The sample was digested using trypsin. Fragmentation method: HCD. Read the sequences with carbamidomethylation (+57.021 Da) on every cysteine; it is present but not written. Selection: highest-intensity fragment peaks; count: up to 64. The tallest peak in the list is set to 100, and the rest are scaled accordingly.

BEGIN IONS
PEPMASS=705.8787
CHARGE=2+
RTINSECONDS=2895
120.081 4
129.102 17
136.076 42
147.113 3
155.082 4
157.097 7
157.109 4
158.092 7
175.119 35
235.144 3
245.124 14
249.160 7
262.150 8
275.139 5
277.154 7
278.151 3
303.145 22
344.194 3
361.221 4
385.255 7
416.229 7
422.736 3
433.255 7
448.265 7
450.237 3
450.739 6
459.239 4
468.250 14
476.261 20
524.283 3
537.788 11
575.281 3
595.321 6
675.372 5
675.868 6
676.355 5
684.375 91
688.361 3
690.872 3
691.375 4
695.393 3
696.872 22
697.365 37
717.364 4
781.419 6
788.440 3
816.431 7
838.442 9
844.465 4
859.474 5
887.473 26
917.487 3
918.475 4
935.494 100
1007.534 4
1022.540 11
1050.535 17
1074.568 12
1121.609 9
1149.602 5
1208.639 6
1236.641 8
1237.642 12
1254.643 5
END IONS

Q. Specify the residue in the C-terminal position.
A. That is arginine (R).

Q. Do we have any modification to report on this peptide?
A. Yes, this peptide carries carbamylation on the N-terminus.

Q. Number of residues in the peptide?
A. It contains 12 residues.

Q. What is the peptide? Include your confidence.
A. [Carbamyl]-LYRPGSVAYVSR [99%]

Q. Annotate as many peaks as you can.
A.
129.102  a1
136.076  imm. Y
155.082  PG internal
157.097  b1
157.109  y1-H2O
158.092  y1-NH3
175.119  y1
245.124  y2-NH3
262.150  y2
344.194  y3-NH3
361.221  y3
448.265  a3
459.239  b3-NH3
468.250  y9^2
476.261  b3
524.283  y4
537.788  y10-NH3^2
575.281  PGSVAY internal
595.321  y5
696.872  parent-H2O^2
697.365  parent-NH3^2
717.364  b6
781.419  y7
788.440  a7
816.431  b7
838.442  y8
859.474  a8
887.473  b8
917.487  y9-H2O
918.475  y9-NH3
935.494  y9
1022.540  a9
1050.535  b9
1074.568  y10-NH3
1121.609  a10
1149.602  b10
1208.639  a11
1236.641  b11
1237.642  y11-NH3

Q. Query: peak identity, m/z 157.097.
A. The ion b1 accounts for m/z 157.097: the first residue (L), charge 1+.